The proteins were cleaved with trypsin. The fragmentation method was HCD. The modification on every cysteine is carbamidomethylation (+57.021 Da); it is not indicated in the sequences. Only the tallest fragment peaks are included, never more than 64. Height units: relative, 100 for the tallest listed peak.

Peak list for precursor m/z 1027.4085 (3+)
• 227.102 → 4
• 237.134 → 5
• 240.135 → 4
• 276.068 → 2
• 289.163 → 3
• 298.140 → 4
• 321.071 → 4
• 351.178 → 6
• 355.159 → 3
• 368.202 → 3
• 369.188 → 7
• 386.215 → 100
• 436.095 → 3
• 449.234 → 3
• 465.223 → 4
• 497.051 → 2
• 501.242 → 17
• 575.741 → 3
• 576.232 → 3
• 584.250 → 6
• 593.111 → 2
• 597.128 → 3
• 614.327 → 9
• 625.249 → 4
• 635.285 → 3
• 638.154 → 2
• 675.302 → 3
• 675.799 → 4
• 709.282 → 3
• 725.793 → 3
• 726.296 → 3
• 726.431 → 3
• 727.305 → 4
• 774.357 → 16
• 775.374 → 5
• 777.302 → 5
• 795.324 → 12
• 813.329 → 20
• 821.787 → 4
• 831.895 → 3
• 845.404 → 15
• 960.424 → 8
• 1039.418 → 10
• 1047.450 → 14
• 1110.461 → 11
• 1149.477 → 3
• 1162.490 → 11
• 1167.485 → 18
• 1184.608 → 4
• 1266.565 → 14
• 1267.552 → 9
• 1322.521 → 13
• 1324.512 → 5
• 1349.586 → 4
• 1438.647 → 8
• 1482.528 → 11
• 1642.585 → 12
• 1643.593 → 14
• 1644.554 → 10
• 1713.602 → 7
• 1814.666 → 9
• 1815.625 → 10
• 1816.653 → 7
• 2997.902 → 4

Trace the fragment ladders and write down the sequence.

The 3+ precursor ion, m/z 1027.4085, has neutral mass 3079.204 Da.

y series (read from the C-terminus; start 19.018, water plus a proton):
y2 289.163: +270.145 = perhaps N + R (order unknown)
y3 386.215: +97.052 = P
y4 501.242: +115.027 = D
y5 614.327: +113.085 = L/I
y6 774.357: +160.030 = C(+57.02)
y7 845.404: +71.047 = A
y8 960.424: +115.020 = D
y9 1047.450: +87.026 = S
y10 1162.490: +115.040 = D
y11 1322.521: +160.031 = C(+57.02)
y13 1642.585: +320.064 = maybe C(+57.02) + C(+57.02)
y14 1713.602: +71.017 = A
y15 1814.666: +101.064 = T
Whole peptide (MH+) minus the last y ion: 1265.54 = a stretch that the mass alone does not identify

b series | from N-terminus | start H+ (1.007):
b2 237.134: +236.127 = perhaps H + V (order unknown)
b3 351.178: +114.044 = N
b4 465.223: +114.045 = N
b5 625.249: +160.026 = C(+57.02)
b6 726.296: +101.047 = T
b7 813.329: +87.033 = S
b9 1039.418: +226.089 = perhaps E + P (order unknown)
b10 1110.461: +71.043 = A
b11 1167.485: +57.024 = G
b12 1266.565: +99.080 = V
b14 1438.647: +172.082 = perhaps A + T (order unknown)

These steps get as far as [236.127 Da]NNCTS[226.089 Da]AGVTA[320.064 Da]CDSDACLDP[270.145 Da], leaving the gaps open. Leu and Ile weigh the same, so both are written L.

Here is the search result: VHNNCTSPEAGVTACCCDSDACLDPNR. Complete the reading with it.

Gap 236.127 -> VH (236.127)
Gap 226.089 -> PE (226.095)
Gap 320.064 -> C[Carbamidomethyl]C[Carbamidomethyl] (320.061)
Gap 270.145 -> NR (270.144)
The peptide's calculated mass is 3079.195 Da.

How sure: near certain
Ions assigned: int PE (227.102), b2 (237.134), y2 (289.163), int PEA (298.140), int CC (321.071), b3 (351.178), int PEAG (355.159), y3-H2O (368.202), y3-NH3 (369.188), y3 (386.215), int CCD (436.095), b4 (465.223), y4 (501.242), b11-NH3^2+ (575.741), b11^2+ (584.250), y5 (614.327), b5 (625.249), b13-H2O^2+ (675.302), b13-NH3^2+ (675.799), b6-NH3 (709.282), b6 (726.296), y6 (774.357), b7-H2O (795.324), b7 (813.329), y13^2+ (821.787), y7 (845.404), y8 (960.424), b9 (1039.418), y9 (1047.450), b10 (1110.461), b11-H2O (1149.477), y10 (1162.490), b11 (1167.485), b12 (1266.565), y11 (1322.521), b13-H2O (1349.586), b14 (1438.647), y12 (1482.528), y13 (1642.585), y13 isotope (1643.593), y14 (1713.602), y15 (1814.666)